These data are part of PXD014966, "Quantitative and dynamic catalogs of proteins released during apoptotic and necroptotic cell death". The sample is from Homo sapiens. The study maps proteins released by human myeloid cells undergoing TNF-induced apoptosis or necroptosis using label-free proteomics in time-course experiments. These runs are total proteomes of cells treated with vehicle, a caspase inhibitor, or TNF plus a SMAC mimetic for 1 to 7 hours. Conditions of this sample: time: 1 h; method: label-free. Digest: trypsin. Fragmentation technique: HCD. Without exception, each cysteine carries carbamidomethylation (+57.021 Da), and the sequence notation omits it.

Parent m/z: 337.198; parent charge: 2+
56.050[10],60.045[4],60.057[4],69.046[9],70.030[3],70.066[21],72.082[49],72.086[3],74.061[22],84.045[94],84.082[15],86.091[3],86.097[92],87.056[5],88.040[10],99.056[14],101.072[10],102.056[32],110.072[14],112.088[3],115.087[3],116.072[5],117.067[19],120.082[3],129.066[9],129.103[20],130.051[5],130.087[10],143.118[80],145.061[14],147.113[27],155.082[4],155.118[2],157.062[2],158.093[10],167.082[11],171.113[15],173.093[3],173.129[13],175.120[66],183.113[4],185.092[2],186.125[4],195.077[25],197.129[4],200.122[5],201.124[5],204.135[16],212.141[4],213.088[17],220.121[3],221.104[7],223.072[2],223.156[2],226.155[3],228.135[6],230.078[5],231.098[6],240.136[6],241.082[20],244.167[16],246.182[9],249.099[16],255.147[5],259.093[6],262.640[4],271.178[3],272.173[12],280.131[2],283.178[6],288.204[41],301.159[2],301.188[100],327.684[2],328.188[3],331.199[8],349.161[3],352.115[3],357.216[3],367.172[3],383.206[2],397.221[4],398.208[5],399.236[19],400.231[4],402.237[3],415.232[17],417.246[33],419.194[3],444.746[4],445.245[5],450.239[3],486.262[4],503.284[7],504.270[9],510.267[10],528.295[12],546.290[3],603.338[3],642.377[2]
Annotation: immonium P 70.066; immonium V 72.082; immonium T 74.061; immonium K-NH3 84.082; y1-H2O 129.103; y1-NH3 130.087; a2 143.118; y1 147.113; b2 171.113; y2-H2O 186.125; y2 204.135; a3 244.167; y3-H2O 283.178; y3 301.188; y4 402.237; y5-NH3 486.262; y5 503.284
Interpretation: AVTTPGK
Estimated probability: 0.95
Alternative assignments: none close
PTMs: none
Formula: C29H52N8O10
Monoisotopic mass: 672.3806 Da
Source protein: Nucleolin (NCL, P19338)
Protein positions: 103-109
Organism: Homo sapiens
Neutral mass: 672.381 Da
Order taken from the database: A1-V2